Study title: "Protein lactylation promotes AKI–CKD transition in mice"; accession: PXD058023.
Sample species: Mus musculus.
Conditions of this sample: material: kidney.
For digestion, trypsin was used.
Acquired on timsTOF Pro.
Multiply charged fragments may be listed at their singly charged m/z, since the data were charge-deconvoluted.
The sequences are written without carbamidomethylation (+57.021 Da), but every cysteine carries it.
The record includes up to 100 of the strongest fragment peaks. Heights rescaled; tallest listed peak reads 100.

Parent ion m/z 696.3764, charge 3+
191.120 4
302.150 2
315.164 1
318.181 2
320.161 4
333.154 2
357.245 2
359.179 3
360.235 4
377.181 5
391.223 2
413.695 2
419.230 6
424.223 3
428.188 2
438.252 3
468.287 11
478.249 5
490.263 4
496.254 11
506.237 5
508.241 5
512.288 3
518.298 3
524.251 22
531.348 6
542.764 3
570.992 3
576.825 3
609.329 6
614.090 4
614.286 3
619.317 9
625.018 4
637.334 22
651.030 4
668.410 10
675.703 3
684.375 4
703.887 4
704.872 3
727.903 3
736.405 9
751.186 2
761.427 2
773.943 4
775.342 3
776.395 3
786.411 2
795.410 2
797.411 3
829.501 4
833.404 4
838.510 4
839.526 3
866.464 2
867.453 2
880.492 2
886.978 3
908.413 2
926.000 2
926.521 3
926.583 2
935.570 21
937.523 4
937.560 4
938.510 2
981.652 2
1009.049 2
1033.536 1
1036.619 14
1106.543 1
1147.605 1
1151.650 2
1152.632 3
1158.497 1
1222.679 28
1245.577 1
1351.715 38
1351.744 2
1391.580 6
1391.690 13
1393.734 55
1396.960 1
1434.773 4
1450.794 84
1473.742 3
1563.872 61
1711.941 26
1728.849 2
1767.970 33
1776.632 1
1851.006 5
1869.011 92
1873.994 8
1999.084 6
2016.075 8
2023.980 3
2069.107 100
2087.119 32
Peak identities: 191.120: a2, 302.150: b3-H2O, 318.181: internal GFI, 320.161: b3, 377.181: b4, 419.230: internal TGFI, 468.287: y8++, 496.254: a5, 506.237: b5-H2O, 524.251: b5, 531.348: y4, 619.317: b6-H2O, 637.334: b6, 668.410: y5, 736.405: b7, 838.510: y7, 926.000: y17-H2O++, 935.570: y8, 1036.619: y9, 1151.650: y10, 1222.679: y11, 1351.715: y12, 1450.794: y13, 1563.872: y14, 1767.970: y16, 1851.006: y17-H2O, 1869.011: y17, 1999.084: y18-NH3, 2016.075: y18, 2087.119: precursor
Sequences that fit: {"AFTGFIVEADTPGIHIGK[hydroxyisobutyryl]K": 0.90}
Formula: C97H151N23O28
Monoisotopic mass: 2086.1099 Da
Bond coverage: 14 of 18
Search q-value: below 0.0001
From protein: Medium-chain specific acyl-CoA dehydrogenase, mitochondrial (Acadm, P45952)
Residues: 218-236
Protein's organism: Mus musculus
Residues the ladder does not order: G13-I14, I16-K19